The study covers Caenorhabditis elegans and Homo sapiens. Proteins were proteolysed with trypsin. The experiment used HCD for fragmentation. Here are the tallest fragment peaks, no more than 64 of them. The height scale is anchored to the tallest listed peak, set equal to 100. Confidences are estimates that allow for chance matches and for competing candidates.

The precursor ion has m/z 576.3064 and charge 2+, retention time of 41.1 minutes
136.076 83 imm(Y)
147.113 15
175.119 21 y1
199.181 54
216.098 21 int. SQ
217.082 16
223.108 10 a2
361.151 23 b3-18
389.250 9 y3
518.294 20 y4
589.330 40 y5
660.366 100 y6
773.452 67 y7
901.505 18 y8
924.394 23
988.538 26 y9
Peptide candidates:
#1 YSQIAAEITR - high
Chemical formula: C50H82N14O17; Monoisotopic mass: 1150.5982 Da; Mass error: +0.0 ppm; Explained intensity: 80%; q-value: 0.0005; Species: Caenorhabditis elegans; Measured neutral mass: 1150.598 Da; Order not fixed by the main ion series: I8-T9